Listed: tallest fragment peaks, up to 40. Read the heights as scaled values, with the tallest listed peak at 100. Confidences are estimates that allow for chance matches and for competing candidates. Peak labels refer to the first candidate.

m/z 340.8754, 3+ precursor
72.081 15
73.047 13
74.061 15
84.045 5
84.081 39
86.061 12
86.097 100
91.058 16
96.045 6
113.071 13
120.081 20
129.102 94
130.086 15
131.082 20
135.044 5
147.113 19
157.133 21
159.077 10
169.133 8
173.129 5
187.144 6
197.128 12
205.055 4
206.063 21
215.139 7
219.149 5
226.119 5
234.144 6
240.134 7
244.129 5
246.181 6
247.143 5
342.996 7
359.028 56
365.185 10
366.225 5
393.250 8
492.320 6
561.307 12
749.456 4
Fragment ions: 72.081 Imm-V | 74.061 y1(2+) | 84.045 Imm-E-18 | 84.081 Imm-K-17 | 86.097 Imm-L/I | 120.081 Imm-F | 129.102 y1-18 | 130.086 y1-17 | 131.082 a2 | 147.113 y1 | 159.077 b2 | 197.128 y3(2+) | 246.181 y2 | 366.225 y6-18(2+) | 393.250 y3 | 492.320 y4 | 749.456 y6
ID: GTIEKVFVK - very strong, 99%
Monoisotopic mass: 1019.6015 Da
Error: +2.8 ppm
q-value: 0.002
From protein: Methylcrotonoyl-CoA carboxylase subunit alpha, mitochondrial (MCCC1, Q96RQ3)
Precursor neutral mass: 1019.604 Da
Order not fixed by the main ion series: G1-T2, E4-K5

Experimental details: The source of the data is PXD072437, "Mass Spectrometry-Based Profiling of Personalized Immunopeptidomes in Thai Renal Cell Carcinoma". The sample analysed here came from Homo sapiens. Undigested sample; no protease applied. The experiment used Q Exactive HF as its mass spectrometer.